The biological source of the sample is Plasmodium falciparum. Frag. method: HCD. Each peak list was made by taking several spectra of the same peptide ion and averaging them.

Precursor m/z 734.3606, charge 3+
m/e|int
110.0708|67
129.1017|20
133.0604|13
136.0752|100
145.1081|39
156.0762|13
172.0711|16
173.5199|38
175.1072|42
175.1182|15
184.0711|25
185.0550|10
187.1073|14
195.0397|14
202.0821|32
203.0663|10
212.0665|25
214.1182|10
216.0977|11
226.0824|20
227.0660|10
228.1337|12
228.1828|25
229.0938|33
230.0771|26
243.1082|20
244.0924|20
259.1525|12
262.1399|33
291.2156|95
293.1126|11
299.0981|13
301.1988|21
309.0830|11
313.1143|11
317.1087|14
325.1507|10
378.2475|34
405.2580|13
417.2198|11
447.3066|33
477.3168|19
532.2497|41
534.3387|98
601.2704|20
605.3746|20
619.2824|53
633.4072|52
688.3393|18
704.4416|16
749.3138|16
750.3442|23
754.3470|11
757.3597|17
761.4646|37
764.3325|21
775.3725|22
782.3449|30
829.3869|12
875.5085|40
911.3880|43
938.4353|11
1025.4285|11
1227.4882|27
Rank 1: [iTRAQ4plex]-ASNDSYENSDVNGAVSK[iTRAQ4plex]R
Estimated confidence: firm
Other candidates: none in contention
Formula: C84[13C]6H145N27[15N]2O35
Explained intensity: 46%
Ions assigned:
imm. Y 136.0752
y3+ 534.3387
b5+ 619.2824
y4+ 633.4072
b7+ 911.3880
b4+ 532.2497
y7+ 875.5085
cleaved tag 145.1081
y6+ 761.4646
y2+ 447.3066
b6+ 782.3449
b10+ 1227.4882
b6-H2O+ 764.3325
b5-H2O+ 601.2704
int(NGA) 243.1082
y5+ 704.4416
y1+ 175.1182
int(SND) 317.1087
int(SND-H2O) 299.0981
int(GAV) 228.1337
a6+ 754.3470
b3+ 417.2198
b8+ 1025.4285